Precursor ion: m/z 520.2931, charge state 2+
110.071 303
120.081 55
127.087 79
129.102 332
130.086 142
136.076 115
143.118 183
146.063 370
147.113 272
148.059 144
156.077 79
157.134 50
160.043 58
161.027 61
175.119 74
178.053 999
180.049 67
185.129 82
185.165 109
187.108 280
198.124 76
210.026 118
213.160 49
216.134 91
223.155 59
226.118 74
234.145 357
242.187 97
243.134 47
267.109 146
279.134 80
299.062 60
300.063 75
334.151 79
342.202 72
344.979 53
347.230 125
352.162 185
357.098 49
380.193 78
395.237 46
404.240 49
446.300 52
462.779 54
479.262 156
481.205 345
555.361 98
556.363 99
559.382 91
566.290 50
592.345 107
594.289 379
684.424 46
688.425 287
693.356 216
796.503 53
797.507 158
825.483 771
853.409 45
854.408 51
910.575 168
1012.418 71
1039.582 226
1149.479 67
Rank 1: DVHELVLSK
How sure: 0.99
Next best: none
Calculated mass: 1038.5710 Da | Explained intensity: 56% | Backbone bonds with an ion: 8 of 8 | From protein: Structural maintenance of chromosomes flexible hinge domain-containing protein 1 (Smchd1, Q6P5D8) | Protein positions: 261-269
Annotation:
* 147.113 = y1
* 234.145 = y2
* 347.230 = y3
* 446.300 = y4
* 559.382 = y5
* 688.425 = y6
* 825.483 = y7
* 462.779 = y8^2
* 352.162 = b3
* 481.205 = b4
* 594.289 = b5
* 693.356 = b6
* 129.102 = y1-H2O
* 130.086 = y1-NH3
* 216.134 = y2-H2O
* 404.240 = y7-H2O^2
* 334.151 = b3-H2O
* 187.108 = a2
* 566.290 = a5
* 1039.582 = parent
* 185.165 = int. LV-CO
* 213.160 = int. LV
* 243.134 = int. EL
* 267.109 = int. HE
* 342.202 = int. ELV
* 380.193 = int. HEL
* 479.262 = int. VHEL
* 110.071 = H immonium

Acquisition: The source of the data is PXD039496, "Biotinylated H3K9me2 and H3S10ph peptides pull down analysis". Sampled organism(s): Mus musculus. Protease for the digest: trypsin. The data come from Orbitrap Fusion Lumos. Charge deconvolution was applied to those fragments whose charge was readable.